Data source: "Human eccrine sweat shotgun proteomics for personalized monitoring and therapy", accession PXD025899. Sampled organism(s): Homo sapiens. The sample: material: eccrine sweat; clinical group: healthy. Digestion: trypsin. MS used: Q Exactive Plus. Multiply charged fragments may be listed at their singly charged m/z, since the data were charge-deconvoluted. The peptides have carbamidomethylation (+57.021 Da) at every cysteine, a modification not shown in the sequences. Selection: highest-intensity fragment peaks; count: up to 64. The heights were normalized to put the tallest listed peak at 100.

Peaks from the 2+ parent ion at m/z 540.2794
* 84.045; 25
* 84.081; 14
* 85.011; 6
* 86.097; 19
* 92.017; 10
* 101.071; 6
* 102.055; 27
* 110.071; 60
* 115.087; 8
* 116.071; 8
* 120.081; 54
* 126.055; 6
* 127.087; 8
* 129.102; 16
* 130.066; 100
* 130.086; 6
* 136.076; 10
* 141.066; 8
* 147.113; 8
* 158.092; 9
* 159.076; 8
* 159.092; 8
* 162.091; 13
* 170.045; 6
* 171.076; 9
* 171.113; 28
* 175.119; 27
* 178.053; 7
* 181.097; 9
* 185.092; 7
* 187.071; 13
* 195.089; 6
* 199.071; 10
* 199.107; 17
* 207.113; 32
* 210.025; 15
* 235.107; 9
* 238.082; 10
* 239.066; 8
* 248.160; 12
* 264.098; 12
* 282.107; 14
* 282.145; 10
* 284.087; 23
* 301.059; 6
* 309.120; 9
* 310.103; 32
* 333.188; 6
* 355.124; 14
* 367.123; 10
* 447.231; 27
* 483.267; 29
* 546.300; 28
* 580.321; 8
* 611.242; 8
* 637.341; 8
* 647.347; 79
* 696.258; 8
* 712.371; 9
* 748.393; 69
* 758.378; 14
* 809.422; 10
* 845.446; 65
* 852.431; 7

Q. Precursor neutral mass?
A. It is 1078.544 Da, since (m/z − 1.00728) × 2 gives that value.

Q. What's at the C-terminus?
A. Arginine (R)

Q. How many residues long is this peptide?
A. Its length is 10 residues.

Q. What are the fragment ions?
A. 647.347 y6+, 748.393 y7+, 845.446 y8+, 120.081 imm. F, 207.113 a2+, 546.300 y5+, 447.231 y4+, 175.119 y1+, 235.107 b2+, 158.092 y1-NH3+, 333.188 y3+

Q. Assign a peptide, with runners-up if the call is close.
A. FSPTTVNTGR
Assignment confidence: 99%

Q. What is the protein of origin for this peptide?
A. Protein transport protein Sec61 subunit alpha isoform 1 (SEC61A1, P61619), residues 196 to 205.

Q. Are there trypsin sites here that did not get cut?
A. There are none.